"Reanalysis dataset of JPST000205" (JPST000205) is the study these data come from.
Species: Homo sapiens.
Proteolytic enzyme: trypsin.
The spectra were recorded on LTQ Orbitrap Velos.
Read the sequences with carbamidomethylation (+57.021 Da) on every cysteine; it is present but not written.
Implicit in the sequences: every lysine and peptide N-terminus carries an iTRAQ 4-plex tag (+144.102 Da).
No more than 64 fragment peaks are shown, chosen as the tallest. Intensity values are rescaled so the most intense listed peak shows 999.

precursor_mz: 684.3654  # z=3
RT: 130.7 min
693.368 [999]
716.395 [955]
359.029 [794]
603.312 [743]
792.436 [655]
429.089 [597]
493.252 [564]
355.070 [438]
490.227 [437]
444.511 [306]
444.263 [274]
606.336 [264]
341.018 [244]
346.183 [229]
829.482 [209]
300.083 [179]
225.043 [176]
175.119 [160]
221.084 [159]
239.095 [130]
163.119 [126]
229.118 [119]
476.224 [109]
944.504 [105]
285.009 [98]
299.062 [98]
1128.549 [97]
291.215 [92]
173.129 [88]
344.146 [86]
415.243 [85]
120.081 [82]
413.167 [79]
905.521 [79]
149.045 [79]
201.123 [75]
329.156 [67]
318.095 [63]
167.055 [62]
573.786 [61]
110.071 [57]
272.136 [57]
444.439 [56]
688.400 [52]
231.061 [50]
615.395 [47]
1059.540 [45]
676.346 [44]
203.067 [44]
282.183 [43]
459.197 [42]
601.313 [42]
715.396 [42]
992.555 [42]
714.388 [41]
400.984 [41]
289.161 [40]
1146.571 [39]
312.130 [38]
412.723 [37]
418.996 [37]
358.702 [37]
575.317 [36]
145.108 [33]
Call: ETDLLLDDSLVSIFGNR (0.99)
PTMs: only the fixed ones | Molecular formula: C87[13C]3H147N22[15N]O31 | Mass error: +1.9 ppm | Share of listed intensity explained: 63% | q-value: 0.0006 | Source protein: Peroxiredoxin-5, mitochondrial (PRDX5, P30044) | Protein positions: 160-176 | Organism: Homo sapiens | Order taken from the database: E1-D3
Fragment matches: 120.08 F immonium, 145.11 tag ion, 173.13 internal-SL-CO, 175.12 y1, 201.12 internal-SL, 203.07 internal-DS, 229.12 internal-DL, 231.06 internal-DD, 272.14 y2-NH3, 289.16 y2, 300.08 internal-DDS-H2O, 318.10 internal-DDS, 329.16 y3-NH3, 344.15 internal-LDD, 346.18 y3, 444.26 y8-H2O²⁺, 476.22 y4-NH3, 490.23 b3, 493.25 y4, 575.32 a4, 603.31 b4, 606.34 y5, 676.35 y6-NH3, 688.40 a5, 693.37 y6, 716.40 b5, 792.44 y7, 829.48 b6, 905.52 y8, 944.50 b7, 992.56 y9, 1059.54 b8, 1128.55 b9-H2O, 1146.57 b9